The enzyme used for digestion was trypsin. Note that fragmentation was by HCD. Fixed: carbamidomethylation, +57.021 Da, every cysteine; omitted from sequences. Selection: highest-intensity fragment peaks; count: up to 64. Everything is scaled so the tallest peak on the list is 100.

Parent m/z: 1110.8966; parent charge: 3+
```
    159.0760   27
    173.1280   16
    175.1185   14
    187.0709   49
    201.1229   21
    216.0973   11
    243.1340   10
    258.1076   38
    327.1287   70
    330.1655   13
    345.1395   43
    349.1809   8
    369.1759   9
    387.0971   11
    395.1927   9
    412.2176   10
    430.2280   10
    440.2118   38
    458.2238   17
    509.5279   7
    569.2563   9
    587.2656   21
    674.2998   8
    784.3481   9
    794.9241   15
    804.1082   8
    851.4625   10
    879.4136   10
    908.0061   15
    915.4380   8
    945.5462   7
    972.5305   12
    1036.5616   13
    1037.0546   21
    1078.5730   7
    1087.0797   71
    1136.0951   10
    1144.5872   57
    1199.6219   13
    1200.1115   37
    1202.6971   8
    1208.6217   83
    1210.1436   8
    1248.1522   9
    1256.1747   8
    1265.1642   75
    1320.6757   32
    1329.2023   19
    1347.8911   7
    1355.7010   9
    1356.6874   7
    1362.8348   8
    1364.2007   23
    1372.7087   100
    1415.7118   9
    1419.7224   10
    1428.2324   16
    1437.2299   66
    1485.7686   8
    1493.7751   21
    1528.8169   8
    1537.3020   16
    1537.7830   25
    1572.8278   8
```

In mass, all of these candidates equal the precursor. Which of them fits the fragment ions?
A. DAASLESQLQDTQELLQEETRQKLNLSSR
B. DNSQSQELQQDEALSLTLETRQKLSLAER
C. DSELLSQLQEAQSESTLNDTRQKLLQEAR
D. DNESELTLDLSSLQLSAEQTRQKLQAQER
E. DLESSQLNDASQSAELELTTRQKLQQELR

Answer: A, DAASLESQLQDTQELLQEETRQKLNLSSR. Matched b and y ions stand at 25 for A, 2 for B, 1 for C, 1 for D and 1 for E.

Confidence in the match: firm, 99%
Annotated peaks: {"1372.7087": "y23²⁺", "1208.6217": "y20²⁺", "1265.1642": "y21²⁺", "1087.0797": "y18²⁺", "327.1287": "b4-H2O", "1437.2299": "y24²⁺", "1144.5872": "y19²⁺", "187.0709": "b2", "345.1395": "b4", "258.1076": "b3", "440.2118": "b5-H2O", "1200.1115": "y20-NH3²⁺", "1320.6757": "y22-NH3²⁺", "159.0760": "a2", "1364.2007": "y23-NH3²⁺", "201.1229": "SL internal", "1037.0546": "y17²⁺ 13C", "1493.7751": "y25²⁺", "587.2656": "b6", "1329.2023": "y22²⁺", "458.2238": "b5", "1537.3020": "y26²⁺", "173.1280": "SL-CO internal", "1428.2324": "y24-H2O²⁺", "794.9241": "y13²⁺", "908.0061": "y15²⁺", "175.1185": "y1", "1199.6219": "y20-H2O²⁺", "1036.5616": "y17²⁺", "330.1655": "SLE internal", "972.5305": "y16²⁺", "216.0973": "SQ internal", "243.1340": "LE internal", "430.2280": "a5", "851.4625": "y14²⁺", "784.3481": "b8-H2O", "569.2563": "b6-H2O", "1202.6971": "y10", "674.2998": "b7", "349.1809": "y3", "915.4380": "b9", "1078.5730": "y18-NH3²⁺", "945.5462": "y8"}